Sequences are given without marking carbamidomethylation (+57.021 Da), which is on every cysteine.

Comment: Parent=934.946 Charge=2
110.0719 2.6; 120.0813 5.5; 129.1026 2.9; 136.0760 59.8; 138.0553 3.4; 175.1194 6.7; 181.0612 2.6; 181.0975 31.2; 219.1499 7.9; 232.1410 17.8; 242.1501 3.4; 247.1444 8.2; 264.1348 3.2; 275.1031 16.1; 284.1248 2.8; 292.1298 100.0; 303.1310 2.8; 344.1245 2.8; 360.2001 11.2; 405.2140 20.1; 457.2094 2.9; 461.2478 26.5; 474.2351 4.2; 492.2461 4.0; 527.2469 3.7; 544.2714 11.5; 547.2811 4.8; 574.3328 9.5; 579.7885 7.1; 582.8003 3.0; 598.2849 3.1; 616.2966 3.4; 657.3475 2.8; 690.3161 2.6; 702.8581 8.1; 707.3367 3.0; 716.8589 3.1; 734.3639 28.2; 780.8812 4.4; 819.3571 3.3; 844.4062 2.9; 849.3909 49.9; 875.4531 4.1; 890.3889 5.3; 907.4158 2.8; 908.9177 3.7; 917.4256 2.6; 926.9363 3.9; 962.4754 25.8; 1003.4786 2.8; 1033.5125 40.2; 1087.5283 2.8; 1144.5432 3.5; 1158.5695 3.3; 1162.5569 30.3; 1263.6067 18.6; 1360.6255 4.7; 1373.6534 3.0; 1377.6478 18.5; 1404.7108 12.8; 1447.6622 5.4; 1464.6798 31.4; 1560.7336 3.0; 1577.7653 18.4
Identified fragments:
m/z 175.1194: y1
m/z 232.1410: y2
m/z 360.2001: y3
m/z 461.2478: y4
m/z 574.3328: y5
m/z 734.3639: y6
m/z 849.3909: y7
m/z 962.4754: y8
m/z 1033.5125: y9
m/z 1162.5569: y10
m/z 1263.6067: y11
m/z 1377.6478: y12
m/z 1464.6798: y13
m/z 1577.7653: y14
m/z 292.1298: b2
m/z 405.2140: b3
m/z 492.2461: b4
m/z 707.3367: b6
m/z 907.4158: b8
m/z 1144.5432: y10-18
m/z 1360.6255: y12-17
m/z 1447.6622: y13-17
m/z 1560.7336: y14-17
m/z 844.4062: y15-18^2
m/z 275.1031: b2-17
m/z 474.2351: b4-18
m/z 690.3161: b6-17
m/z 819.3571: b7-17
m/z 890.3889: b8-17
m/z 1003.4786: b9-17
m/z 264.1348: a2
m/z 242.1501: int. QL
m/z 303.1310: int. SNT
m/z 136.0760: immonium Y
Ranked matches:
1. YQLSNTEAIDCITQGR	very high, 99%
Modified residues: only the fixed ones | Monoisotopic mass: 1867.8734 Da | Share of listed intensity explained: 78% | Bonds covered: 14 of 15 | Protein: High affinity nerve growth factor receptor (NTRK1, P04629) | Residues: 729-744

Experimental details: Sample origin: Homo sapiens. Fragmentation mode: HCD.